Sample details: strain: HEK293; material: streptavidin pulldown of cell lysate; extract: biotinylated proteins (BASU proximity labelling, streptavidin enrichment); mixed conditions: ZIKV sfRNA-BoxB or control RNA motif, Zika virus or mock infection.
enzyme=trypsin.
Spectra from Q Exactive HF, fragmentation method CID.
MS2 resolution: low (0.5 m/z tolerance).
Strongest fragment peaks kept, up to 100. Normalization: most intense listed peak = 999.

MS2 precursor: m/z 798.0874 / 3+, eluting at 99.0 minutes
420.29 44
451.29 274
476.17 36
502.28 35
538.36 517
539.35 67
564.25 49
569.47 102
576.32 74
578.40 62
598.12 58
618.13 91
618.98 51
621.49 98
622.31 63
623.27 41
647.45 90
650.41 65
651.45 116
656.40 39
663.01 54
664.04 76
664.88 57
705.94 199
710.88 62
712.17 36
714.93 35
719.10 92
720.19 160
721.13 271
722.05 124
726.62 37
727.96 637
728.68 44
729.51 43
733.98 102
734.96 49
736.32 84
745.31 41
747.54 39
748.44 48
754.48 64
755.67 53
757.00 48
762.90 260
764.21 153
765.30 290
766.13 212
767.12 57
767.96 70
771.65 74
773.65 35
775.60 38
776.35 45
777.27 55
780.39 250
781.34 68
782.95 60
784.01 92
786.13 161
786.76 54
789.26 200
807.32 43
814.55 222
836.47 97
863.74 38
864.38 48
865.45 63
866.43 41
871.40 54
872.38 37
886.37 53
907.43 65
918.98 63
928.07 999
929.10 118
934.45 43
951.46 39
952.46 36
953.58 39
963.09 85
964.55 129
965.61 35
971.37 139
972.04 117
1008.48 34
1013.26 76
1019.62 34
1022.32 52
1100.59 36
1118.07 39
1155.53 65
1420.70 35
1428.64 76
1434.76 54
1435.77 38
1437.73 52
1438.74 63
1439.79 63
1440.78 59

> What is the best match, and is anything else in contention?
[+304.2071]-DTEAGETFSSVQANLSK[+304.2071]
Probability correct: 0.99

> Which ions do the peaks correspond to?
{"y1": 451.29, "y2": 538.36, "y3": 651.45, "y4": 765.30, "y5": 836.47, "y6": 964.55, "b1": 420.29, "b3": 650.41, "b6": 907.43, "b7": 1008.48, "b8": 1155.53, "b11": 1428.64, "b13++": 814.55, "b15++": 928.07, "b16++": 971.37, "y4-NH3": 748.44, "b8-H2O++": 569.47, "b11-H2O++": 705.94, "y2 isotope": 539.35, "y6 isotope": 965.61}

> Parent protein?
Replication factor C subunit 1 (RFC1, P35251), residues 244 to 260.